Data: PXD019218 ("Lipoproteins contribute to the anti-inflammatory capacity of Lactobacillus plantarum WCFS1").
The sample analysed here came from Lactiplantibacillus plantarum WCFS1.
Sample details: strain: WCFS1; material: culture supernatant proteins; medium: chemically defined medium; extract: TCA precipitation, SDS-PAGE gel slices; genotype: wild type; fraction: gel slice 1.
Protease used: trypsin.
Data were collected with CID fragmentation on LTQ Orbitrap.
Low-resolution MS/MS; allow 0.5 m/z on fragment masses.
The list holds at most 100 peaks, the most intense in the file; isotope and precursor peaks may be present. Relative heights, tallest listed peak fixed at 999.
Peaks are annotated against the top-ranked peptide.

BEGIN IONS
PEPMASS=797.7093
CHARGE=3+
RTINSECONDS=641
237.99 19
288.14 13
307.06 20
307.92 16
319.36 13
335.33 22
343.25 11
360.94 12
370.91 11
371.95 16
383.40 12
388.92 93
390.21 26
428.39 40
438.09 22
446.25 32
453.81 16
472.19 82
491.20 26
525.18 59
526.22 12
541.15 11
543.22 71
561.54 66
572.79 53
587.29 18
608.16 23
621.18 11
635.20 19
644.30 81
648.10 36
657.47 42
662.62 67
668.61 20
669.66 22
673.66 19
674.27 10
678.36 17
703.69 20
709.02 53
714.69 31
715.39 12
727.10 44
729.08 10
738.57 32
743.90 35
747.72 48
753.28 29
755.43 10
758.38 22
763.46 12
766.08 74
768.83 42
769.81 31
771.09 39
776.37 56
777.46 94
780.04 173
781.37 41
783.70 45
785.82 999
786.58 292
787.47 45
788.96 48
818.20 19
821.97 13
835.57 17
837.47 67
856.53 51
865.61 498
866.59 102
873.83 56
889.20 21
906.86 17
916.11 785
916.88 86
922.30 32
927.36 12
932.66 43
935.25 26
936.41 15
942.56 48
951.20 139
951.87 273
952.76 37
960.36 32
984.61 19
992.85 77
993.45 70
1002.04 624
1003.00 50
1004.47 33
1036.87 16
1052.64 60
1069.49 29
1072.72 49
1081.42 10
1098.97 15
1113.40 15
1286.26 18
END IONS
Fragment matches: 561.54 -> b6, 644.30 -> b7-H2O, 662.62 -> b7, 865.61 -> y18²⁺, 916.11 -> y19²⁺, 951.87 -> y20²⁺, 1002.04 -> y21²⁺
Ranked matches: {"DDGTTATGTDTASTSSSTTKSVTAK": 0.99}
Intensity explained: 34%; Protein: Cell surface protein, LPXTG-motif cell wall anchor (lp_2925, F9US12); Protein positions: 37-61; Species: Lactiplantibacillus plantarum; Precursor neutral mass: 2390.106 Da; Order taken from the database: D1-T4, G8-K25